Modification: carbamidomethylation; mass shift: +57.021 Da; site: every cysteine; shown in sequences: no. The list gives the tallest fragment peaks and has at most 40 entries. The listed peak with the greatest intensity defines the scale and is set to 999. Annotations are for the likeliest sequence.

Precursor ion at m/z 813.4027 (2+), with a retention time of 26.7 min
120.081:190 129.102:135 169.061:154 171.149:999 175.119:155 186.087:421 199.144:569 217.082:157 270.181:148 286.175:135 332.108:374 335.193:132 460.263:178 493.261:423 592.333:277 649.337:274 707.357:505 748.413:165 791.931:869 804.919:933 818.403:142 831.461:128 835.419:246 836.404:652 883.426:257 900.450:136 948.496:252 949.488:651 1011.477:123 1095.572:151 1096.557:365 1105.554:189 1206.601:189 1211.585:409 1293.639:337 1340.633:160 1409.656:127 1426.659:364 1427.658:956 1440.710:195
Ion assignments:
335.193	y3+ +STK
493.261	y5+ +SA
592.333	y6+ +V
707.357	y7+ +D
836.404	y8+ +Q(+0.98)
949.488	y9+ +L
1096.557	y10+ +F
1211.585	y11+ +D
1340.633	y12+ +E
1427.658	y13+ +S
199.144	b2+ +VV
286.175	b3+ +S
129.102	y1-H2O+
818.403	y8-H2O+
1409.656	y13-H2O+
171.149	a2+
217.082	int. SE
332.108	int. SED
120.081	imm. F
Shortlist:
  VVSEDFLQ(+0.98)DVSASTK | almost certain
PTMs: deamidation on Q8
Formula: C70H112N16O28
Monoisotopic mass: 1624.7832 Da
Mass error: +4.7 ppm
Intensity explained: 56%
Protein: Poly [ADP-ribose] polymerase 1 (PARP1, P09874)
Species: Homo sapiens
Measured neutral mass: 1624.791 Da

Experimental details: Origin (species): Homo sapiens. Recorded for this sample: run type: fraction series; strain: HEK293; material: cells; fraction: 05. Digestion was done with trypsin. The fragments were produced by HCD.